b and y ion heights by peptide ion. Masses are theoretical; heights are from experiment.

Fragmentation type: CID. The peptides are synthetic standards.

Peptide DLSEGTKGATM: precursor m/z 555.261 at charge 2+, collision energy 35
229.1183 33 b2
251.1060 35 y2
316.1503 16 b3
379.1646 5 y4
441.2053 42 y9(2+)
445.1929 12 b4
480.7353 28 b10(2+)
497.7473 2 y10(2+)
502.2144 7 b5
507.2596 16 y5
603.2620 12 b6
608.3073 14 y6
665.3287 86 y7
731.3570 14 b7
788.3785 2 b8
794.3713 37 y8
859.4156 77 b9
881.4033 100 y9
960.4633 65 b10

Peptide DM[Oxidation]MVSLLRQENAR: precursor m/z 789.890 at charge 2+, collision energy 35
246.1561 2 y2
360.1990 12 y3
394.1101 3 b3
489.2416 4 y4
493.1785 1 b4
500.2883 2 y8(2+)
543.8044 3 y9(2+)
545.7728 2 b9(2+)
580.2106 2 b5
593.3386 7 y10(2+)
610.2941 1 b10(2+)
617.3002 10 y5
658.8588 4 y11(2+)
667.3156 4 b11(2+)
693.2946 2 b6
702.8341 7 b12(2+)
732.3765 100 y12(2+)
773.4012 8 y6
806.3787 2 b7
886.4854 2 y7
962.4798 4 b8
1090.5383 2 b9
1219.5809 9 b10
1333.6239 2 b11
1404.6610 4 b12

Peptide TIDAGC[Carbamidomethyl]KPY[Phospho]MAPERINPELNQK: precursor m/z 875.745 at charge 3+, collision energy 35
275.1714 3 y2
330.1660 6 b3
389.2143 8 y3
401.2031 3 b4
502.2984 15 y4
543.7199 6 b9(2+)
556.3146 10 y9(2+)
618.2552 6 b6
620.8359 1 y10(2+)
631.3409 3 y5
669.3622 30 y11(2+)
693.2851 3 b12(2+)
704.8808 4 y12(2+)
728.3937 30 y6
746.3502 15 b7
757.8064 3 b13(2+)
770.4011 7 y13(2+)
835.8569 14 b14(2+)
842.4366 23 y7
843.4029 49 b8
891.9158 21 y14(2+)
940.4423 100 y15(2+)
949.4205 31 b16(2+)
955.5208 23 y8
997.9468 3 b17(2+)
1004.4897 14 y16(2+)
1062.4681 44 b18(2+)
1084.5050 4 y17(2+)
1086.4326 3 b9
1111.6218 3 y9
1113.0157 18 y18(2+)
1119.0101 24 b19(2+)
1148.5343 14 y19(2+)
1176.0316 23 b20(2+)
1206.0479 18 y20(2+)
1217.4730 1 b10
1240.6644 25 y10
1288.5101 8 b11
1337.7172 6 y11
1514.6056 3 b13